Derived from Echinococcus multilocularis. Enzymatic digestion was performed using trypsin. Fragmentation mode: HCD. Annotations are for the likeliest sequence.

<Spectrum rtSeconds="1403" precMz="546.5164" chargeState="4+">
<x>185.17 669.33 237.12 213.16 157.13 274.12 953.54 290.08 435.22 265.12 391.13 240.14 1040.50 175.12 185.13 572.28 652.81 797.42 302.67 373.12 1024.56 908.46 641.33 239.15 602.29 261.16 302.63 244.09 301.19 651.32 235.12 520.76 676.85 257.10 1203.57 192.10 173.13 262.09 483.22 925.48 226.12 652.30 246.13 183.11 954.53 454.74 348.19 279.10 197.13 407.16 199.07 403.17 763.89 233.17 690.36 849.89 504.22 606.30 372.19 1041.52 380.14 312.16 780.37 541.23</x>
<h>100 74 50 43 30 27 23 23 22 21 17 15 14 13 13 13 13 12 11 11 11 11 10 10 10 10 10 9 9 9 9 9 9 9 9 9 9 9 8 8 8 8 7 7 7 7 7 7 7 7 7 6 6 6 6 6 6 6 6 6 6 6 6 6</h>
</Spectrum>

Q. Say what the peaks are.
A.
m/z 261.16: y2
m/z 348.19: y3
m/z 435.22: y4
m/z 572.28: y5
m/z 669.33: y6
m/z 797.42: y7
m/z 925.48: y8
m/z 1040.50: y9
m/z 520.76: y9++
m/z 1203.57: y10
m/z 602.29: y10++
m/z 652.81: y11++
m/z 213.16: b2
m/z 651.32: y6-H2O
m/z 652.30: y6-NH3
m/z 908.46: y8-NH3
m/z 454.74: y8-NH3++
m/z 185.17: a2
m/z 235.12: PH internal
m/z 237.12: TY-CO internal
m/z 244.09: DQ internal
m/z 246.13: LC[Carbamidomethyl]-CO internal
m/z 262.09: C[Carbamidomethyl]E-CO internal
m/z 265.12: TY internal
m/z 274.12: LC[Carbamidomethyl] internal
m/z 279.10: YD internal
m/z 290.08: C[Carbamidomethyl]E internal
m/z 372.19: DQK internal
m/z 373.12: C[Carbamidomethyl]ET-H2O internal
m/z 380.14: TYD internal
m/z 391.13: C[Carbamidomethyl]ET internal
m/z 403.17: LC[Carbamidomethyl]E internal
m/z 407.16: YDQ internal

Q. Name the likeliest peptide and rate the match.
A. {"LVLC[Carbamidomethyl]ETYTYDQKPHSSNK": 0.99}

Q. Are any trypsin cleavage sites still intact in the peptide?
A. Missed cleavages: none.

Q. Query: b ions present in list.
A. b2.